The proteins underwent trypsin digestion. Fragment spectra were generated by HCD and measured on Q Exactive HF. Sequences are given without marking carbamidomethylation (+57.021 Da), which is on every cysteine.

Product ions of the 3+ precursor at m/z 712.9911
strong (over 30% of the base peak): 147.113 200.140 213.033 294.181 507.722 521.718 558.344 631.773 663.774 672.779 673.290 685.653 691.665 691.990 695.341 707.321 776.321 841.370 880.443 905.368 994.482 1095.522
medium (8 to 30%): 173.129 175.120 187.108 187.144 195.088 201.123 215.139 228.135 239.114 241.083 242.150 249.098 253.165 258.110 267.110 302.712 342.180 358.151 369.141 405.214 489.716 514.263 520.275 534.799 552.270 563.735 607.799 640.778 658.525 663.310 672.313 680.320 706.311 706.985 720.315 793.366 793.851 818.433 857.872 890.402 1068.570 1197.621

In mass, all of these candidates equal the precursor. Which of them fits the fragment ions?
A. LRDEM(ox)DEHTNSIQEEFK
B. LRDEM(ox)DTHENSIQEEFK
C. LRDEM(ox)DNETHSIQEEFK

A, i.e. LRDEM(ox)DEHTNSIQEEFK. Matches (b and y ions) = 13 for A, 11 for B and 9 for C.

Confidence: 99%
Labelled peaks:
- y1 +K, 147.11
- y2 +F, 294.18
- y4 +EE, 552.27
- y5 +Q, 680.32
- y7 +SI, 880.44
- y8 +N, 994.48
- y9 +T, 1095.52
- b4, 514.26
- b6 +M(ox)D, 776.32
- b7 +E, 905.37
- b8++ +H, 521.72
- b11++ +TNS, 672.78
- b14++ +IQE, 857.87
- y3-H2O, 405.21
- y10-H2O++, 607.80
- y11-H2O++, 672.31
- b2-NH3, 253.17
- b7-CH4SO, 841.37
- b11-H2O++, 663.77
- b12-H2O++, 720.32
- parent-H2O+++, 706.99
- parent-NH3+++, 707.32
- int(SI-CO), 173.13
- int(SI), 201.12
- int(HT), 239.11
- int(IQ), 242.15
- int(EH-H2O), 249.10
- int(QE), 258.11
- int(EH), 267.11